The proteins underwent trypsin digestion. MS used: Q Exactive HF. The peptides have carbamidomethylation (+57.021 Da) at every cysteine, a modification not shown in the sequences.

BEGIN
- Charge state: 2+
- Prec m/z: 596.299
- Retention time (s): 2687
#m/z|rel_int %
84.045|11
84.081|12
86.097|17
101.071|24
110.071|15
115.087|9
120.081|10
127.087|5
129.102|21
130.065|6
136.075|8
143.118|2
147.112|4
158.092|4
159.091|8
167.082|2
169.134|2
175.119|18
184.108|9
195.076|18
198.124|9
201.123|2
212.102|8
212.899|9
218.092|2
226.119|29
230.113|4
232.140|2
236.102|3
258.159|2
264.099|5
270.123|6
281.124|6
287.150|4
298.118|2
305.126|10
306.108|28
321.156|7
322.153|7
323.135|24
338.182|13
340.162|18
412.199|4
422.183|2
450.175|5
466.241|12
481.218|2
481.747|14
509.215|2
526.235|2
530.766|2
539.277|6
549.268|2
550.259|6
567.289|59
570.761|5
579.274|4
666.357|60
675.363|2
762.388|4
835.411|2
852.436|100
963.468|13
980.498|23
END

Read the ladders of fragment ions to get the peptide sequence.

In neutral form, the 2+ precursor at m/z 596.299 has a mass of 1190.583 Da.

y-ion series, C-terminus onward, starting at 19.018 (water plus a proton):
y1 175.119: +156.101 = R
y2 338.182: +163.063 = Y
y3 466.241: +128.059 = Q
y4 567.289: +101.048 = T
y5 666.357: +99.068 = V
y6 852.436: +186.079 = W
y7 980.498: +128.062 = Q
Interval from the last y ion to the full peptide (MH+): 211.09 = possibly N + P (order not shown)

b ladder, read from the N-terminal end, beginning with a proton (1.007):
b2 212.102: +211.095 = possibly N + P (order not shown)
b3 340.162: +128.060 = Q
b4 526.235: +186.073 = W

From these steps alone: (211.095 Da)QWVTQYR.

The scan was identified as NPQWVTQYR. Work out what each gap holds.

Gap 211.095 -> NP (211.096)
Calculated mass 1190.583 Da; observed 1190.583 Da.

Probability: 99%
Peaks accounted for: {"852.436": "y6", "666.357": "y5", "567.289": "y4", "226.119": "int(PQ)", "101.071": "imm(Q)", "323.135": "b3-NH3", "980.498": "y7", "195.076": "b2-NH3", "340.162": "b3", "175.119": "y1", "481.747": "y7-H2O++", "338.182": "y2", "963.468": "y7-NH3", "466.241": "y3", "84.045": "imm(Q-NH3)", "184.108": "a2", "198.124": "int(PQ-CO)", "159.091": "imm(W)", "136.075": "imm(Y)", "212.102": "b2", "322.153": "b3-H2O", "321.156": "y2-NH3", "539.277": "y8++", "550.259": "y4-NH3", "412.199": "int(PQW)", "158.092": "y1-NH3", "230.113": "int(TQ)", "835.411": "y6-NH3", "509.215": "b4-NH3", "526.235": "b4", "201.123": "int(VT)", "530.766": "y8-NH3++"}